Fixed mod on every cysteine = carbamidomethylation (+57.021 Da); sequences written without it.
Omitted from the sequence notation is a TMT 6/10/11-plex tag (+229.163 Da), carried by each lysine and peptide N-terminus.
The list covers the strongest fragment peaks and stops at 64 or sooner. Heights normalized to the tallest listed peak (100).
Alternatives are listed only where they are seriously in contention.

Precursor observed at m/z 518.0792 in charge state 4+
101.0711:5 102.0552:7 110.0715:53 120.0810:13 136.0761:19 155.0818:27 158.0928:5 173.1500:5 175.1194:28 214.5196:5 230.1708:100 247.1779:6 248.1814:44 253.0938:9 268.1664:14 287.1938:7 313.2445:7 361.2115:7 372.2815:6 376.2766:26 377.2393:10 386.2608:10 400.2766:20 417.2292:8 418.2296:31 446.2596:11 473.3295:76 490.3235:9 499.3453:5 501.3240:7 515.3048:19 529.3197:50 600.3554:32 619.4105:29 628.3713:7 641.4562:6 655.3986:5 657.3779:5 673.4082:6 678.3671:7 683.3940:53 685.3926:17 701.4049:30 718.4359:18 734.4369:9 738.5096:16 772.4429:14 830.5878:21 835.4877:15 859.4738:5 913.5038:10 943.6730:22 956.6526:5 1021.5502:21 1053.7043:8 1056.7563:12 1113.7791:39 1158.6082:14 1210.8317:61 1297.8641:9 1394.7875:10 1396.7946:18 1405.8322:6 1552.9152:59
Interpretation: GLEATASPGLLKPK
Confidence: confident
Lower-ranked matches: nothing close
Modifications: only the fixed ones
Share of listed intensity explained: 52%
Bond coverage: 13 of 13
Taxon: Homo sapiens
Precursor neutral mass: 2068.288 Da
Order not shown by the fragments: none
Fragment assignments: 230.1708 = cleaved tag | 473.3295 = y2 | 1210.8317 = y7 | 683.3940 = b5-H2O | 529.3197 = b3 | 1113.7791 = y6 | 600.3554 = b4 | 701.4049 = b5 | 376.2766 = y1 | 943.6730 = y4 | 830.5878 = y3 | 400.2766 = b2 | 738.5096 = internal PGLLK | 268.1664 = internal PGL | 772.4429 = b6 | 1056.7563 = y5 | 1297.8641 = y8 | 287.1938 = b1 | 102.0552 = imm(E) | 501.3240 = a3 | 641.4562 = internal GLLK | 673.4082 = a5 | 372.2815 = a2 | 859.4738 = b7

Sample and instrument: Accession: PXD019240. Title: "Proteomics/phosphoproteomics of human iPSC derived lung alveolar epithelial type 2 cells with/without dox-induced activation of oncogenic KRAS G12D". Taxonomy: Homo sapiens. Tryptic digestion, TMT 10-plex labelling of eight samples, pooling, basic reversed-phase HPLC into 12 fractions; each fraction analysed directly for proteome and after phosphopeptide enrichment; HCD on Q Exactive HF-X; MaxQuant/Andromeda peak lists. The sample: strain: iPSC line with NKX2-1 GFP and SFTPC tdTomato reporters; material: iPSC-derived alveolar epithelial type 2 cells; genotype: doxycycline-inducible KRAS G12D in AAVS1; extract: whole proteome; tmt mix: doxycycline vs vehicle. Peptides were produced with trypsin as the protease. The mass spectrometer used for acquisition was Q Exactive HF-X. Fragment peaks have been charge-reduced to 1+ wherever their charge could be determined.